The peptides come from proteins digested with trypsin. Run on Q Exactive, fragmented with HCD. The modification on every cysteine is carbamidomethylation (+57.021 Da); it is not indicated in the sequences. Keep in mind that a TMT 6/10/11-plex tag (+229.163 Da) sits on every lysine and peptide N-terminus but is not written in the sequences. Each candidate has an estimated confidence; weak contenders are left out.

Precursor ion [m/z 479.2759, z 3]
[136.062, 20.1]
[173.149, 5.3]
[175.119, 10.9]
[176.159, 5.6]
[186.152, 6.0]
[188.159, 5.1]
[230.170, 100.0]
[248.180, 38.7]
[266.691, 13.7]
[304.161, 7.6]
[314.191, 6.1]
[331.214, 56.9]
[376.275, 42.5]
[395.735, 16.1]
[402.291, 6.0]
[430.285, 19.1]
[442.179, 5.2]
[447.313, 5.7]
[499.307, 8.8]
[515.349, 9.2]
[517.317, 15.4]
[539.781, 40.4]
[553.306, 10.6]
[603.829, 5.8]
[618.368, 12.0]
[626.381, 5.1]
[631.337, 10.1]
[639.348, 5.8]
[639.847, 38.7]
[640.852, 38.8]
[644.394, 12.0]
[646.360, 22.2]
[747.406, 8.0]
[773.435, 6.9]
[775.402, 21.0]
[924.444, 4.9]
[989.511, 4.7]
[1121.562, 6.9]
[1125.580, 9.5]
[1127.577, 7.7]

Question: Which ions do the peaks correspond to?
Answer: 230.17 [whole tag] | 266.69 [y2 2+] | 331.21 [b1] | 376.28 [y1] | 395.74 [y4 2+] | 402.29 [a2] | 430.29 [b2] | 499.31 [b3-H2O] | 515.35 [y2-NH3] | 517.32 [b3] | 553.31 [y7 2+] | 618.37 [a4] | 644.39 [y3-NH3] | 646.36 [b4] | 747.41 [a5] | 773.44 [y4-NH3] | 775.40 [b5] | 989.51 [y6-NH3]

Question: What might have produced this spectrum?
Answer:
- TVSEEERK, 0.99